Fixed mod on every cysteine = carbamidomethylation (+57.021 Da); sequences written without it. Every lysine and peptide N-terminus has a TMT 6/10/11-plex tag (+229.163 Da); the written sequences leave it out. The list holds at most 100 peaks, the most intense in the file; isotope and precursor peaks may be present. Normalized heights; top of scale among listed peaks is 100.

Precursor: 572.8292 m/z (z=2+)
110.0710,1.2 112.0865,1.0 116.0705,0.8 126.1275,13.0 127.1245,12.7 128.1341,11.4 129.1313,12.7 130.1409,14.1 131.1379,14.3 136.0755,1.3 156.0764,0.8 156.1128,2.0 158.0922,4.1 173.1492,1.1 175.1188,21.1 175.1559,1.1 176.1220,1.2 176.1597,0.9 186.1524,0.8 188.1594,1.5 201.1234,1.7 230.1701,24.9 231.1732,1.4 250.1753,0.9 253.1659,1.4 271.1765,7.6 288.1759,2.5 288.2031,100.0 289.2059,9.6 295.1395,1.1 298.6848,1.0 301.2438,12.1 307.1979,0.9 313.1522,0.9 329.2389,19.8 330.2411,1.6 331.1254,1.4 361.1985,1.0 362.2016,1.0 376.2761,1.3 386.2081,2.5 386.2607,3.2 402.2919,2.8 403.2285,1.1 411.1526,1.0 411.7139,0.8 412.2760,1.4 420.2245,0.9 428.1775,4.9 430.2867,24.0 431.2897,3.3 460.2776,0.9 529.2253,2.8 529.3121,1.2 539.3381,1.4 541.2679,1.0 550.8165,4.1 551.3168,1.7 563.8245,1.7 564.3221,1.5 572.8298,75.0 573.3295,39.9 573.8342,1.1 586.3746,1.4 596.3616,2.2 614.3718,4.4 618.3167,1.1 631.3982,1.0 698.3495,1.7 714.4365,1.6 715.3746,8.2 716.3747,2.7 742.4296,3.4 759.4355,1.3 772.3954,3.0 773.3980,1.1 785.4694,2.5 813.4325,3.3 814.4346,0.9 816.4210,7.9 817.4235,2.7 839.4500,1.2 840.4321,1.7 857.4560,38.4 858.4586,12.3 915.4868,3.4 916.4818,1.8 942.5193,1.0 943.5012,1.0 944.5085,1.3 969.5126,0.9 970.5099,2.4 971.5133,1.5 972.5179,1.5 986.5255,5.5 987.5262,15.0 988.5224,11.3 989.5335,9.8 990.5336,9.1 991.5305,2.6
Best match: VTPSQDLR
ID confidence: almost certain
Chemical formula: C46[13C]4H86N13[15N]O16 | Error: -1.1 ppm | Intensity explained: 81% | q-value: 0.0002 | Source protein: Beta-1,3-glucosyltransferase (B3glct, Q8BHT6) | Protein positions: 27-34 | Neutral mass: 1143.644 Da
Assigned peaks:
m/z 112.0865: Imm-R-NH3
m/z 126.1275: tag reporter
m/z 127.1245: tag reporter
m/z 128.1341: tag reporter
m/z 129.1313: tag reporter
m/z 130.1409: tag reporter
m/z 131.1379: tag reporter
m/z 158.0922: y1-NH3
m/z 175.1188: y1
m/z 176.1220: y1 isotope
m/z 230.1701: intact tag
m/z 231.1732: intact tag isotope
m/z 271.1765: y2-NH3
m/z 288.2031: y2
m/z 289.2059: y2 isotope
m/z 295.1395: PSQ-H2O internal
m/z 301.2438: a1
m/z 313.1522: PSQ internal
m/z 329.2389: b1
m/z 330.2411: b1 isotope
m/z 331.1254: SQD internal
m/z 402.2919: a2
m/z 403.2285: y3
m/z 412.2760: b2-H2O
m/z 428.1775: PSQD internal
m/z 430.2867: b2
m/z 431.2897: b2 isotope
m/z 563.8245: precursor-H2O^2+
m/z 564.3221: precursor-H2O^2+ isotope
m/z 572.8298: precursor^2+
m/z 573.3295: precursor^2+ isotope
m/z 573.8342: precursor^2+ 2nd isotope
m/z 586.3746: a4
m/z 596.3616: b4-H2O
m/z 614.3718: b4
m/z 618.3167: y5
m/z 698.3495: y6-NH3
m/z 714.4365: a5
m/z 715.3746: y6
m/z 716.3747: y6 isotope
m/z 742.4296: b5
m/z 816.4210: y7
m/z 817.4235: y7 isotope
m/z 839.4500: b6-H2O
m/z 840.4321: b6-NH3
m/z 857.4560: b6
m/z 858.4586: b6 isotope

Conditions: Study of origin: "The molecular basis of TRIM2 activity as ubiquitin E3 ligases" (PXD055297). Species listed for the study: Homo sapiens and Mus musculus. Sample details: method: TMT isobaric labelling, high pH reversed-phase fractionation, nanoLC-MS/MS DDA; fraction: fraction 7. Proteins were digested with trypsin. Fragmentation type: HCD.